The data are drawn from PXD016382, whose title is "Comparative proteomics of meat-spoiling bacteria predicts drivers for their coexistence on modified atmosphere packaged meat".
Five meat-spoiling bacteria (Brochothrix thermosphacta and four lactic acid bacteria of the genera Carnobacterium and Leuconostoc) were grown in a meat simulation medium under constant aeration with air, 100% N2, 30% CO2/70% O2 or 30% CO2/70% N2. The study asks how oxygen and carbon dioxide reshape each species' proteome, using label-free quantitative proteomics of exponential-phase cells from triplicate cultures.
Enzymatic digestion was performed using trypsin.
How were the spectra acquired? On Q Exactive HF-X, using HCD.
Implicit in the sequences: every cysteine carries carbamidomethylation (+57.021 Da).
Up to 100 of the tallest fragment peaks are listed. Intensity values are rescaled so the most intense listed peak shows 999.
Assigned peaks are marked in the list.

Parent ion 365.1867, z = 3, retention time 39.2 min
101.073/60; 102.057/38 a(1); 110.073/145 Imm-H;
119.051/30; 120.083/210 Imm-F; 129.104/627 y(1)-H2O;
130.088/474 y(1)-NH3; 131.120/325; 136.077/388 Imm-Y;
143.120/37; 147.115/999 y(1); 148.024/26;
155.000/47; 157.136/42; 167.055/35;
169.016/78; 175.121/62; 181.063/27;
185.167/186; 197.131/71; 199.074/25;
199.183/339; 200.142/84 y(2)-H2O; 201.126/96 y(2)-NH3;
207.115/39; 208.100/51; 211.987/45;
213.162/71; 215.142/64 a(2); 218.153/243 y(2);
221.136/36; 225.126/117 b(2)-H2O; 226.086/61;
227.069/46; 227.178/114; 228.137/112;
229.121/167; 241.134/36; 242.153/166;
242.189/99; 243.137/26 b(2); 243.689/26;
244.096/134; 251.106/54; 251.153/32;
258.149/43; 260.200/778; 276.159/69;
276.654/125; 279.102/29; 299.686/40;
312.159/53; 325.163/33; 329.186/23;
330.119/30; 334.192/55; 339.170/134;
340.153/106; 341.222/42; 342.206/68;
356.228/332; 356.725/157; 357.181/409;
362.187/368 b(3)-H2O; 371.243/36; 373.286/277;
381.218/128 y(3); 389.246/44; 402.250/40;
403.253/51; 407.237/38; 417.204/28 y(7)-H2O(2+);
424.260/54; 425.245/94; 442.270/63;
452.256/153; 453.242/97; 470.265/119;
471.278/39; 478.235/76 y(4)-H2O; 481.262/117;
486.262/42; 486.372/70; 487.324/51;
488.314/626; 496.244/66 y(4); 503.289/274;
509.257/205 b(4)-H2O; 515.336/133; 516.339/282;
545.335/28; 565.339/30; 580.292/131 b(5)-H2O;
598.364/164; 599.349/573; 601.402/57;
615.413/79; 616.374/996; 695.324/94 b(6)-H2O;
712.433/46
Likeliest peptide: ELHFADYAK
Confidence in the match: 99%
Mods: none
Calculated monoisotopic mass: 1092.5240 Da
Precursor mass error: +13.0 ppm
Explained intensity: 32%
Backbone bonds with an ion: 5 of 8
Taxon: Carnobacterium divergens
Neutral mass: 1092.538 Da